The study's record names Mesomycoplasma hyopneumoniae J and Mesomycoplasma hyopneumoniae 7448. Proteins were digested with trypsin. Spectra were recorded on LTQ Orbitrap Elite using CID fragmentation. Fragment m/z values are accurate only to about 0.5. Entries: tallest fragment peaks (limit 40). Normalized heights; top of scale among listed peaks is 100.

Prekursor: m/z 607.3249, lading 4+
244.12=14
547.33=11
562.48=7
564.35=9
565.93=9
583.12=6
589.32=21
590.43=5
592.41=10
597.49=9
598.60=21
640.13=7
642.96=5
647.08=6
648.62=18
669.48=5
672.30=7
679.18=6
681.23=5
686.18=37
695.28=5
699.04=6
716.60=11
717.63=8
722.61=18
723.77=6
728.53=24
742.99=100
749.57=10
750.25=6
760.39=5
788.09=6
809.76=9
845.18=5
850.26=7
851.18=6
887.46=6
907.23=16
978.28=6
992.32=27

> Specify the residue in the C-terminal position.
Lysine [K].

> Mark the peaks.
244.12 y2+
565.93 y10++
592.41 b11++
648.62 y17+++ or b12++
686.18 y18+++
728.53 b20+++
742.99 y20+++
978.28 b18++

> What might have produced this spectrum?
AEGLINQLEKSITDQGEKIDPK
Est. probability: 99%

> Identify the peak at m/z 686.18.
The identity of the m/z 686.18 peak is y18+++: the last 18 residues (INQLEKSITDQGEKIDPK), charge 3+.

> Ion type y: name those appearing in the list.
y2, y10, y18 and y20.

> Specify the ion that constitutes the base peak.
m/z 742.99 is assigned as y20+++, that is, the last 20 residues (GLINQLEKSITDQGEKIDPK), charge 3+.